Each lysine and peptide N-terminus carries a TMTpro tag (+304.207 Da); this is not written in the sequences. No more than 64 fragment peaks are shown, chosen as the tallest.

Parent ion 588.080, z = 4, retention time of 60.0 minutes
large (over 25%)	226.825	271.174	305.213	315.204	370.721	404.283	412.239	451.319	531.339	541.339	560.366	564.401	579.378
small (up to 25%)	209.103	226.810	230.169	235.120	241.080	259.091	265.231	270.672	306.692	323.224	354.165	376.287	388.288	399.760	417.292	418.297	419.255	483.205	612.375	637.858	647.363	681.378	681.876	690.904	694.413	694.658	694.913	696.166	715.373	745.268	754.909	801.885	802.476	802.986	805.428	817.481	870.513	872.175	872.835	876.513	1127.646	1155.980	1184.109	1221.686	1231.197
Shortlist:
* VHAQTFSFNTGGPHIK 99%
PTMs: only the fixed ones; Share of listed intensity explained: 41%; Cleavages seen: 11 of 15; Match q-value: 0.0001; Measured neutral mass: 2348.291 Da; Residues whose order the peaks leave open: N9-G12, P13-H14
Peak identities: {"y1": 451.32, "b1": 404.28, "b2++": 271.17, "b2": 541.34, "b5-H2O++": 412.24, "b4++": 370.72, "whole tag": 305.21, "y2": 564.40, "y10++ iso1": 681.88, "b3++": 306.69, "y10++": 681.38, "y9++": 637.86, "y11++": 754.91, "b3": 612.38, "y12++": 805.43, "a1": 376.29, "y4++": 399.76, "y8": 1127.65}

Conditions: This sample is of Bdellovibrio bacteriovorus HD100 origin. Experimental condition: strain: HD100 and K-12 MG1655; material: cell pellet; genotype: wild type; medium: Ca/HEPES buffer. Enzymatic digestion was performed using trypsin. These spectra were measured on Orbitrap Fusion Lumos.